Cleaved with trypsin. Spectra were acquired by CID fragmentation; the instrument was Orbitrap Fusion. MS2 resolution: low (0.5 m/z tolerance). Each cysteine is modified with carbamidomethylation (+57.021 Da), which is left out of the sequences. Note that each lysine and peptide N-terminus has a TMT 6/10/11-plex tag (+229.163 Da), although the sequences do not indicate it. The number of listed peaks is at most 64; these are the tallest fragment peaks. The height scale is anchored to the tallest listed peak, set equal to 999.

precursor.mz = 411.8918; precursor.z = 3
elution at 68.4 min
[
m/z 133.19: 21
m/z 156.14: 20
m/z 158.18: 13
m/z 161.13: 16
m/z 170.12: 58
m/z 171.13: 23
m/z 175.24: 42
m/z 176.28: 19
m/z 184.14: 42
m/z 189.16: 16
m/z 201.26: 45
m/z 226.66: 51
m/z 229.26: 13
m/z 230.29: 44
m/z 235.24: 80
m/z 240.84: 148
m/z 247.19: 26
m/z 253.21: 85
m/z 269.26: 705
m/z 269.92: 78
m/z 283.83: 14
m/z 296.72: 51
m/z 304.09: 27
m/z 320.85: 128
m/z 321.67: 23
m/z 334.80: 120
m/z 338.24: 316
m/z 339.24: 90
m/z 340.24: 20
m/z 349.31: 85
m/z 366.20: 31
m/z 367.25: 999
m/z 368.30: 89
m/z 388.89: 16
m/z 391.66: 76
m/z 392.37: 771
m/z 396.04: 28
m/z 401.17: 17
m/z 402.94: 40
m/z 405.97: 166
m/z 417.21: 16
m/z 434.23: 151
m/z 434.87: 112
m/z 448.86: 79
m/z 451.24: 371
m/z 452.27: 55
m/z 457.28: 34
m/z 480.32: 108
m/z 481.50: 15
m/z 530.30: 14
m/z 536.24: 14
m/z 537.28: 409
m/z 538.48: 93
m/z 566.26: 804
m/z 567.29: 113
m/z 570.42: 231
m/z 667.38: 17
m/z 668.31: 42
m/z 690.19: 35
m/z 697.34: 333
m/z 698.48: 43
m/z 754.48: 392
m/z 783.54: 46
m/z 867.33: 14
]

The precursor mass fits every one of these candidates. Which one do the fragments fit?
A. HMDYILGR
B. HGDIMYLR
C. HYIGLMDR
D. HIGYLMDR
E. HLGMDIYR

Choice E, HLGMDIYR. b and y ions matched to peaks: 9 for A, 11 for B, 6 for C, 13 for D and 22 for E.

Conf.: 0.99
Explained peaks:
  175.24 y1
  184.14 b1++
  240.84 b2++
  269.26 b3++
  334.80 b4++
  338.24 y2
  349.31 y5++
  367.25 b1
  368.30 b1 isotope
  392.37 b5++
  405.97 prec-H2O+++
  434.23 y7++ or y3-NH3
  448.86 b6++
  451.24 y3
  480.32 b2
  481.50 b2 isotope
  537.28 b3
  566.26 y4
  567.29 y4 isotope
  668.31 b4
  697.34 y5
  698.48 y5 isotope
  754.48 y6
  783.54 b5